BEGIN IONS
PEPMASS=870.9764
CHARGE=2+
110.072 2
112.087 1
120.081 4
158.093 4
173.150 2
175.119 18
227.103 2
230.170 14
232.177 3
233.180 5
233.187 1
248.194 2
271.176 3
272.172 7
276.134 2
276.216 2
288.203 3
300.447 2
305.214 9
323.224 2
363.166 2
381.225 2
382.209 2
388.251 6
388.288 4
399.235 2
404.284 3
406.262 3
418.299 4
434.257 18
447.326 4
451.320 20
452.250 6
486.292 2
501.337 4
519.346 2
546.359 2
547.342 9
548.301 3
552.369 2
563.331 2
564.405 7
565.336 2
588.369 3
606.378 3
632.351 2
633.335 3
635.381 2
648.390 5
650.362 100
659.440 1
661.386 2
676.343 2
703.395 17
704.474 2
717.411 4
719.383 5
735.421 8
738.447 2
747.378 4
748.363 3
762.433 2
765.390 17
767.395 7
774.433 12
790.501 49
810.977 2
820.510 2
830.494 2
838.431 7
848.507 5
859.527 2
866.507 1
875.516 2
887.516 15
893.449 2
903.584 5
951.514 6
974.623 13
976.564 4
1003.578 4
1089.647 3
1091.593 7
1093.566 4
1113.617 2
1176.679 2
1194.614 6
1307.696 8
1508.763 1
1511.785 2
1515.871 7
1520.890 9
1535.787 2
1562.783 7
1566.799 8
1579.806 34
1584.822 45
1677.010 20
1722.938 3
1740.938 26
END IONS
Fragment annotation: y1 = 175.119 | y2 = 288.203 | y4 = 563.331 | y5 = 650.362 | y6 = 765.390 | y7 = 893.449 | y9 = 1093.566 | y10 = 1194.614 | y11 = 1307.696 | b1 = 434.257 | b2 = 547.342 | b3 = 648.390 | b4 = 735.421 | b5 = 848.507 | b6 = 976.564 | b7 = 1091.593 | y1-NH3 = 158.093 | y2-NH3 = 271.176 | y3-NH3 = 399.235 | y5-H2O = 632.351 | y5-NH3 = 633.335 | y6-H2O = 747.378 | y6-NH3 = 748.363 | b4-H2O = 717.411 | b5-H2O = 830.494 | a1 = 406.262 | a2 = 519.346 | a5 = 820.510 | prec = 1740.938 | internal SFQ = 363.166 | immonium R-NH3 = 112.087 | immonium F = 120.081 | cleaved tag = 305.214
Top candidate: (+304.21)-EITSLQN(+0.98)SFQLR
Certainty: 0.99
Alternative assignments: n/a
Modifications: a TMTpro tag on the N-terminus and deamidation on N7; Formula: C70[13C]7H126N18[15N]2O25; Theoretical neutral mass: 1739.9379 Da; Mass error: +0.2 ppm; Cleavages seen: 10 of 11; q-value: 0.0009; Protein's organism: Homo sapiens; Neutral mass: 1739.938 Da; Order not shown by the fragments: F9-Q10

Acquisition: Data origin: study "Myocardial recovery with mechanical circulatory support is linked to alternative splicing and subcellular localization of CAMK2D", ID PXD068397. The sample under study is from Homo sapiens. Proteins were cut into peptides with trypsin. Spectra from Q Exactive HF-X. The software merged each recognised isotope cluster into one peak at charge 1.